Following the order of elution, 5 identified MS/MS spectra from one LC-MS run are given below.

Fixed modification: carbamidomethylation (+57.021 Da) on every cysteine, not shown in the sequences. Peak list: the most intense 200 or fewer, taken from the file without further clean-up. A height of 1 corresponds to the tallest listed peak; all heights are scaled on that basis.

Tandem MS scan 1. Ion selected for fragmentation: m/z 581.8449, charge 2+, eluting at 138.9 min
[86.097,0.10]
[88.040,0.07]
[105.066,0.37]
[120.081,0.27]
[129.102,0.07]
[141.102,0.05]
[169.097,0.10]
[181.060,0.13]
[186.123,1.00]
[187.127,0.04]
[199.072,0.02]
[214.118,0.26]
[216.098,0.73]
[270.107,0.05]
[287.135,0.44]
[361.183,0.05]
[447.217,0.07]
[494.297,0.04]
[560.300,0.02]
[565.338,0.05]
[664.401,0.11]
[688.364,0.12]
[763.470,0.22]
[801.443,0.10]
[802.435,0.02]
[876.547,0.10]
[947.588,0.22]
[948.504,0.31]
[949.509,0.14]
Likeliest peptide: SQAIVVAALYK
Reliability: very strong
Precursor mass error: -0.4 ppm; Bond coverage: 6 of 10; Protein: tRNA uridine(34) hydroxylase (trhO, Q88M17); Protein's organism: Pseudomonas putida
Peak annotations: imm(L/I) (86.097), y1-H2O (129.102), b2-NH3 (199.072), b2 (216.098), b3-NH3 (270.107), b3 (287.135), y4 (494.297), y5 (565.338), y6 (664.401), y7 (763.470), y8 (876.547), y9 (947.588)

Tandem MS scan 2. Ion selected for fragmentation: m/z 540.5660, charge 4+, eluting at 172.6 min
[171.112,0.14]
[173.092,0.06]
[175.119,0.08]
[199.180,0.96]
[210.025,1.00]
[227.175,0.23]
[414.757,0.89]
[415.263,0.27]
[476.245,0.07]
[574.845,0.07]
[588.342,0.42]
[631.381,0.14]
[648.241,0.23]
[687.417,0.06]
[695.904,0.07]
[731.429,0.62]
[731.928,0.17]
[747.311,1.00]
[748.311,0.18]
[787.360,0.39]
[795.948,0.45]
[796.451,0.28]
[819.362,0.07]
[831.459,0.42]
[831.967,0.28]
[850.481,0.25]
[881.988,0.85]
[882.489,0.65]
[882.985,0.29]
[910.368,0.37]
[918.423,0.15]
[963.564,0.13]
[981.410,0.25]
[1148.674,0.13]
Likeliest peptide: ILGITAEAEIGKIYVGKVER
Reliability: very strong
Precursor mass error: -0.6 ppm; Bond coverage: 13 of 19; Protein: Polyribonucleotide nucleotidyltransferase (pnp, Q88DW0); Protein's organism: Pseudomonas putida
Peak annotations: int. LG (171.112), int. TA (173.092), y1 (175.119), a2 (199.180), b2 (227.175), y10^2 (574.845), y5 (588.342), y11^2 (631.381), y6 (687.417), y12^2 (695.904), y13^2 (731.429), y13^2 iso1 (731.928), y14^2 (795.948), y14^2 iso1 (796.451), y15^2 (831.459), y15^2 iso1 (831.967), y7 (850.481), y16^2 (881.988), y16^2 iso1 (882.489), y16^2 iso2 (882.985), y8 (963.564), y10 (1148.674)

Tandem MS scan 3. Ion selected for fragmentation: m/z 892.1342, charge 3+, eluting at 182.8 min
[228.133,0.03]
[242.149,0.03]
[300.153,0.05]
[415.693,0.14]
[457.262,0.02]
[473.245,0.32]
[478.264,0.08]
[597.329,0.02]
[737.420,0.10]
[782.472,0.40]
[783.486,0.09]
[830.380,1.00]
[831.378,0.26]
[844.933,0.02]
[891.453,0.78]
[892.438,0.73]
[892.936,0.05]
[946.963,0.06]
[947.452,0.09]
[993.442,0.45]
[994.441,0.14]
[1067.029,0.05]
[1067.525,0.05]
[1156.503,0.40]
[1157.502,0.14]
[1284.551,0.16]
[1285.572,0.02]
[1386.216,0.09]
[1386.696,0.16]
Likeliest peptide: LADIKQLPPTLSLQYYPMEPNSR
Reliability: strong
Precursor mass error: -1.1 ppm; Bond coverage: 7 of 22; Protein: Outer membrane protein OprG (oprG, Q88QI8); Protein's organism: Pseudomonas putida
Peak annotations: int. QL (242.149), b3 (300.153), y7^2 (415.693), y4 (473.245), b7 (782.472), y7 (830.380), y7 iso1 (831.378), y16^2 (946.963), y8 (993.442), y8 iso1 (994.441), y9 (1156.503), y9 iso1 (1157.502), y10 (1284.551)

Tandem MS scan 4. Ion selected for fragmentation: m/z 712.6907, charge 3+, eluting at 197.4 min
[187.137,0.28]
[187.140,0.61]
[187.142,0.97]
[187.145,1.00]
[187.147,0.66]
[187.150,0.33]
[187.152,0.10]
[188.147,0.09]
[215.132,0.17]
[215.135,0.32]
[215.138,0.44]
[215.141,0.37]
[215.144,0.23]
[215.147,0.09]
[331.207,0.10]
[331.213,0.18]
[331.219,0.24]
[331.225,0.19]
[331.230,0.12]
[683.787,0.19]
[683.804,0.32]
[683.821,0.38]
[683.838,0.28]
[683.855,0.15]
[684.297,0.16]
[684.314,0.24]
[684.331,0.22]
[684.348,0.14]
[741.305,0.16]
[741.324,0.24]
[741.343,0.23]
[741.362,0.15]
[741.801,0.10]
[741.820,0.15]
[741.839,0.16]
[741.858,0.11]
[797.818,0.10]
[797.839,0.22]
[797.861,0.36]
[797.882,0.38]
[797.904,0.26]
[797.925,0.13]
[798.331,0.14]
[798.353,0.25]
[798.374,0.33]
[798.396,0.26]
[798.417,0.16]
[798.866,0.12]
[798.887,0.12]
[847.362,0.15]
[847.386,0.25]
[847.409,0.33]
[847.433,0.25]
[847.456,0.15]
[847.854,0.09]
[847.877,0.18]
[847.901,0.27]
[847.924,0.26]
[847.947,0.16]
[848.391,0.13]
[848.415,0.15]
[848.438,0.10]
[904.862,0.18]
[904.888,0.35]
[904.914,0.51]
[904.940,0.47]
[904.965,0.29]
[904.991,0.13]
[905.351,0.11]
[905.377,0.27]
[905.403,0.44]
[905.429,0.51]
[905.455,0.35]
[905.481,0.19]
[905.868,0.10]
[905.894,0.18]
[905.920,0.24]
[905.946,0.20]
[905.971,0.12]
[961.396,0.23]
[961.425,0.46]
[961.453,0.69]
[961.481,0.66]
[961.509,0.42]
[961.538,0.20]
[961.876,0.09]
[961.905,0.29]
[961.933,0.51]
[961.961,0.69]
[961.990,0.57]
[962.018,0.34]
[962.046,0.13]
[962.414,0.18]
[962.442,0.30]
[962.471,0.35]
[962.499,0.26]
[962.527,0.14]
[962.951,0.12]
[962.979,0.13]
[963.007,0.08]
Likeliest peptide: TLLDVLDSENELYNADRR
Reliability: strong
Precursor mass error: +0.4 ppm; Bond coverage: 7 of 17; Protein: Agglutination protein (tolC, Q88EE6); Protein's organism: Pseudomonas putida
Peak annotations: a2 (187.145), b2 (215.138), y2 (331.219), y11^2 (683.821), y12^2 (741.343), y13^2 (797.882), y14^2 (847.409), y15^2 (904.914), y16^2 (961.453)

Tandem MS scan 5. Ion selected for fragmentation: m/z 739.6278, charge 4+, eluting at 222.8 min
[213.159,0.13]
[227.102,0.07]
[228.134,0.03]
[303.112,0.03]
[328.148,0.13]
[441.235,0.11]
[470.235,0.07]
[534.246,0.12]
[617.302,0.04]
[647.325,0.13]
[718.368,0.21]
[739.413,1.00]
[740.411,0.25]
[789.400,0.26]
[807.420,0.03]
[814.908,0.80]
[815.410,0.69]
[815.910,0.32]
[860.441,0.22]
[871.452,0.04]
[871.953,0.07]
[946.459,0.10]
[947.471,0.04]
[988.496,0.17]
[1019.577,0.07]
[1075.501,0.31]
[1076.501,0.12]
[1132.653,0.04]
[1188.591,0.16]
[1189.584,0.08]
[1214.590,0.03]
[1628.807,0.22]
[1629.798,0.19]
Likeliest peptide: AKAPMISVNCAAIPETLIESELFGHEK
Reliability: strong
Precursor mass error: -2.1 ppm; Bond coverage: 7 of 26; Protein: Alginate biosynthesis transcriptional regulatory protein AlgB (PP_4696, Q88DX2); Protein's organism: Pseudomonas putida
Peak annotations: int. PE (227.102), int. CAA (303.112), int. PET (328.148), int. IPET (441.235), y4 (470.235), y5 (617.302), y14^2 (814.908), y14^2 iso1 (815.410), y14^2 iso2 (815.910), y15^2 (871.452), y15^2 iso1 (871.953), y8 (946.459), y9 (1075.501), y9 iso1 (1076.501), y10 (1188.591), y10 iso1 (1189.584), b12 (1214.590), y14 (1628.807), y14 iso1 (1629.798)

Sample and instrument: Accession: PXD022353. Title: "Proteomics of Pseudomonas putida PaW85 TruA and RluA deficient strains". Derived from Pseudomonas putida KT2440. Sample details: strain: PaW85 (KT2440 isogenic); material: whole cells; genotype: truA deletion; medium: M9 glucose + casamino acids; time: mid-log phase. The peptides result from digestion with trypsin. Spectrometer: LTQ Orbitrap XL.